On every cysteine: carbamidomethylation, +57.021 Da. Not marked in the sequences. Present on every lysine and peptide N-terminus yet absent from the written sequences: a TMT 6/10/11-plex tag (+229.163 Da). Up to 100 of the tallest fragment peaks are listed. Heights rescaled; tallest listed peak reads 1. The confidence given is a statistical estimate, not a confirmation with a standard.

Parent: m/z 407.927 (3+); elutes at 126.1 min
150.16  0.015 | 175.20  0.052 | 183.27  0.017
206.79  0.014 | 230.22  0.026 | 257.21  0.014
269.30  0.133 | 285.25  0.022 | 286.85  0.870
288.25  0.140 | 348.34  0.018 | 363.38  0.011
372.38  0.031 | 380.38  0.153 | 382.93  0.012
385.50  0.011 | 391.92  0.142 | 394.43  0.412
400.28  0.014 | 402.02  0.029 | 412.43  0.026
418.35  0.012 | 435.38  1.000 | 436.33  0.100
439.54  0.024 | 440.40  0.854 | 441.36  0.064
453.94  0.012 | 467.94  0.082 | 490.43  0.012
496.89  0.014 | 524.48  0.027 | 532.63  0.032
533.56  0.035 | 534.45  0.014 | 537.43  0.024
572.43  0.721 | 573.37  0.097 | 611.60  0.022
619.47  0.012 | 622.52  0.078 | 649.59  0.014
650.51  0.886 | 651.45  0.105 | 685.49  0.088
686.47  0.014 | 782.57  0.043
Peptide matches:
1) PLPLHFLR	firm, 99%
Modifications: only the fixed ones | Precursor neutral mass: 1220.759 Da | Residues the ladder does not order: P1-L2
Fragment matches:
- 175.20: y(1)
- 288.25: y(2)
- 435.38: y(3)
- 572.43: y(4)
- 286.85: y(4)++
- 685.49: y(5)
- 782.57: y(6)
- 391.92: y(6)++
- 440.40: b(2)
- 537.43: b(3)
- 269.30: b(3)++
- 650.51: b(4)
- 394.43: b(5)++
- 467.94: b(6)++
- 524.48: b(7)++
- 412.43: a(2)
- 402.02: precursor-H2O+++
- 436.33: y(3) 13C
- 441.36: b(2) 13C
- 573.37: y(4) 13C
- 651.45: b(4) 13C
- 686.47: y(5) 13C

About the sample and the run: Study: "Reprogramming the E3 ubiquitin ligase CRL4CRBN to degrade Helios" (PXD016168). Sample: Homo sapiens. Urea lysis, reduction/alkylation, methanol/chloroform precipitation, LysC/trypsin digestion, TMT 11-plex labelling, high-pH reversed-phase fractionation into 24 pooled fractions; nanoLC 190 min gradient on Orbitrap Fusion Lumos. Conditions of this sample: run type: fraction series; strain: Jurkat; material: cells; health: T-cell acute lymphoblastic leukemia cell line; time: 4 hours; tmt channels: vehicle (DMSO) x3, ALV1 1 µM, ALV2 1 µM; fraction: 20. Protease used: trypsin. Measured on Orbitrap Fusion Lumos (CID). Fragment tolerance: 0.5 m/z.